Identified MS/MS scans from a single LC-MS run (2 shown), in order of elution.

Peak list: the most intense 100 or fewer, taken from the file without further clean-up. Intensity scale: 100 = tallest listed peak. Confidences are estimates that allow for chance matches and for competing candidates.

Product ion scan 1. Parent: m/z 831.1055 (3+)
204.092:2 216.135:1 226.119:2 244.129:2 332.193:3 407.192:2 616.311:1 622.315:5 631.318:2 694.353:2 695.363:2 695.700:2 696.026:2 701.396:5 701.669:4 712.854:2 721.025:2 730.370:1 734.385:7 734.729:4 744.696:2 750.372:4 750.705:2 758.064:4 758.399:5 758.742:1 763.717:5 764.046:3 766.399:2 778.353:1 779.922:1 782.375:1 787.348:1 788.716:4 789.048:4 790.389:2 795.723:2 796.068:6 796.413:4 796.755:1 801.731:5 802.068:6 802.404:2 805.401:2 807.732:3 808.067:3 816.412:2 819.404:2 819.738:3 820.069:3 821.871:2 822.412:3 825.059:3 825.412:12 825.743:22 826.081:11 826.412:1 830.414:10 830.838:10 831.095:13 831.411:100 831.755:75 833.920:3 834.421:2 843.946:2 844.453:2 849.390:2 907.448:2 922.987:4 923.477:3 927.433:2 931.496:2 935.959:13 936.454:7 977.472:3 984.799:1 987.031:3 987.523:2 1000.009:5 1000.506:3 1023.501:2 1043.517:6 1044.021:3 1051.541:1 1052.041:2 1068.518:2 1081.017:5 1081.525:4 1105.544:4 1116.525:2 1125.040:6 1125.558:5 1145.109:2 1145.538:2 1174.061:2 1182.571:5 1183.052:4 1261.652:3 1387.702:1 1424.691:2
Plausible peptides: {"SARTTNPTAKRQFVQSAKEVANS": 0.90}
Modifications: none; Share of listed intensity explained: 15%; Neutral mass: 2490.295 Da
Assignments: {"631.318": "b6+", "779.922": "b14++", "796.413": "y14++", "805.401": "y8+", "825.412": "parent-NH3+++", "825.743": "parent-NH3+++ M+1", "826.081": "parent-NH3+++ M+2", "826.412": "parent-NH3+++ M+3", "831.095": "parent+++", "843.946": "b15++", "844.453": "b15++ M+1", "922.987": "b17++", "987.031": "b18++", "1051.541": "b19++", "1052.041": "b19++ M+1"}

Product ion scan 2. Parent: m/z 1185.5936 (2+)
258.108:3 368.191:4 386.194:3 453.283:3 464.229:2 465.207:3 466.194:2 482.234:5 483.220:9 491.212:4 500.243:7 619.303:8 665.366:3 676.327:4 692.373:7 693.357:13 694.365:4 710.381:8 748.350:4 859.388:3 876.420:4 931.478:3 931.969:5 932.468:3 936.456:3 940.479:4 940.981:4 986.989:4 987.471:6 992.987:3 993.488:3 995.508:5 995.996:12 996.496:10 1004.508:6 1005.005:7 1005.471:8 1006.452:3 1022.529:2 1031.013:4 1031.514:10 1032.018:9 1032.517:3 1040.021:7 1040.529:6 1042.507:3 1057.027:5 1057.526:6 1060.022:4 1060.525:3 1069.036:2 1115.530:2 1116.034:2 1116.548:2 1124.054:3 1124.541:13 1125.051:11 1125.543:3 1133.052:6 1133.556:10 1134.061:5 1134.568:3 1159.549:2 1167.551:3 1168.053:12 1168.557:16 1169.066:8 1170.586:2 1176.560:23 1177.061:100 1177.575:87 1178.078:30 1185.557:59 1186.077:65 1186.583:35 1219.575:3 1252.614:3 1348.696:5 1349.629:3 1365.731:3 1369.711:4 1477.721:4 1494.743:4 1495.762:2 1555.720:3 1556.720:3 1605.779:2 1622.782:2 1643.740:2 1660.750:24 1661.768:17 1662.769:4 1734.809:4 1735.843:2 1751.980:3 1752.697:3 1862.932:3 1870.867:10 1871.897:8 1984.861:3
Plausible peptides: {"QEKNPLPSKETIEQEKQAGES": 0.99}
Modifications: none; Share of listed intensity explained: 46%; Neutral mass: 2369.173 Da
Assignments: {"258.108": "b2+", "368.191": "b3-H2O+", "386.194": "b3+", "482.234": "b4-H2O+", "483.220": "b4-NH3+", "491.212": "y5+", "500.243": "b4+", "619.303": "y6+", "692.373": "b6-H2O+", "693.357": "b6-NH3+", "694.365": "b6-NH3+ M+1", "710.381": "b6+", "748.350": "y7+", "859.388": "y8-NH3+", "876.420": "y8+", "931.478": "b16-H2O++", "931.969": "b16-NH3++", "932.468": "b16-NH3++ M+1", "940.479": "b16++", "940.981": "b16++ M+1", "992.987": "y18++", "993.488": "y18++ M+1", "995.508": "b17-H2O++", "995.996": "b17-NH3++", "996.496": "b17-NH3++ M+1", "1004.508": "b17++", "1005.005": "b17++ M+1", "1031.013": "b18-H2O++", "1031.514": "b18-NH3++", "1032.018": "b18-NH3++ M+1", "1032.517": "b18-NH3++ M+2", "1040.021": "b18++", "1040.529": "b18++ M+1", "1057.027": "y19++", "1057.526": "y19++ M+1", "1060.022": "b19-NH3++", "1060.525": "b19-NH3++ M+1", "1124.054": "b20-H2O++", "1124.541": "b20-NH3++", "1125.051": "b20-NH3++ M+1", "1133.052": "b20++", "1133.556": "b20++ M+1", "1134.061": "b20++ M+2", "1134.568": "b20++ M+3", "1176.560": "parent-H2O++", "1177.061": "parent-NH3++", "1219.575": "y11+", "1348.696": "b12-NH3+", "1365.731": "b12+", "1477.721": "b13-NH3+", "1494.743": "b13+", "1605.779": "b14-NH3+", "1734.809": "b15-NH3+", "1862.932": "b16-NH3+"}

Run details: Source organism: Homo sapiens. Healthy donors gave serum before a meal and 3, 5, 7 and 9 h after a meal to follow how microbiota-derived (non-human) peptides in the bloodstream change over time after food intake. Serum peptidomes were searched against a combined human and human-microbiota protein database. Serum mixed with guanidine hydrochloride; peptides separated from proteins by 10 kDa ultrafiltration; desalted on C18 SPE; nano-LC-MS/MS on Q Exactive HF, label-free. A protease was not used on the sample before the peptides were measured. Instrument for these spectra: Q Exactive HF.